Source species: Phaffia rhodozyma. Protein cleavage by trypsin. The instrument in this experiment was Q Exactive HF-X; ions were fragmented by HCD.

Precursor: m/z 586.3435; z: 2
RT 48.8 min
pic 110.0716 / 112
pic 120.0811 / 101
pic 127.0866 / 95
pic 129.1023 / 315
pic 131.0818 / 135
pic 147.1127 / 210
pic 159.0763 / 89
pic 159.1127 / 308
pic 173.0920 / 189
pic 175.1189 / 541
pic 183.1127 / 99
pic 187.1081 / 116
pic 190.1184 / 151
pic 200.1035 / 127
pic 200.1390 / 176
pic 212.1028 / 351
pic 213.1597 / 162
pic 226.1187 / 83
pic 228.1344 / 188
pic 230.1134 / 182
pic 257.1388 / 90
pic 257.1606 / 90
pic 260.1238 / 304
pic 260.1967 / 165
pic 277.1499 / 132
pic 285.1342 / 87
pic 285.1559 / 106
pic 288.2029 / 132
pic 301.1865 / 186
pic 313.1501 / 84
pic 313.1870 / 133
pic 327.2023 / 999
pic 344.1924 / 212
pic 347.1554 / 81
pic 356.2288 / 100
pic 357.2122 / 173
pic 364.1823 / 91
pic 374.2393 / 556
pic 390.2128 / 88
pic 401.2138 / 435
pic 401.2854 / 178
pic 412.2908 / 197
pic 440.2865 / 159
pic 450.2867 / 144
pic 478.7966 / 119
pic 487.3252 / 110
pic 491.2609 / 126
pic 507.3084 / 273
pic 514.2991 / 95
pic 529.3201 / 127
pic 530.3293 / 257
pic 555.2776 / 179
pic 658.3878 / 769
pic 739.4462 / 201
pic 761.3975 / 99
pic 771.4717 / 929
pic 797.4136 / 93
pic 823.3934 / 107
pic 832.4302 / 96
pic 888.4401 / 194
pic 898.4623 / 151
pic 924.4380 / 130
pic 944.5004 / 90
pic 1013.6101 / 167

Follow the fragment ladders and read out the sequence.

Since the precursor at m/z 586.3435 has charge 2+, its neutral mass is 1170.672 Da.

The y ions, taken from the C-terminus, build up from water plus a proton (19.018):
y1 175.1189: +156.1011 = R
y2 288.2029: +113.0840 = L/I
y3 401.2854: +113.0825 = L/I
y4 530.3293: +129.0439 = E
y5 658.3878: +128.0585 = Q
y6 771.4717: +113.0839 = L/I
y(n) 1013.6101: +242.1384 = maybe E + L/I, or K + N; order not shown
Last y ion to whole peptide (MH+): 158.07 = maybe A + S, or G + T; order not shown

The b ions, taken from the N-terminus, build up from a proton (1.007):
b2 159.0763: +158.0690 = maybe A + S, or G + T; order not shown
b(n) 401.2138: +242.1375 = maybe E + L/I, or K + N; order not shown
b(n) 514.2991: +113.0853 = L/I

Reading, N- to C-terminus: [gap 158.0690][gap 242.1375]LQELLR (unresolved stretches are given as masses). Leu and Ile weigh the same, so both are written L.

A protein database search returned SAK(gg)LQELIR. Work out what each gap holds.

Gap 158.0690 -> SA (158.069)
Gap 242.1375 -> K(gg) (242.138)
Total: 1170.672 Da calculated, 1170.672 Da from the precursor.

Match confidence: 99%
Ions assigned: 131.0818 [a2]; 159.0763 [b2]; 175.1189 [y1]; 288.2029 [y2]; 401.2138 [b3]; 401.2854 [y3]; 507.3084 [y7^2]; 514.2991 [b4]; 530.3293 [y4]; 658.3878 [y5]; 771.4717 [y6]; 1013.6101 [y7]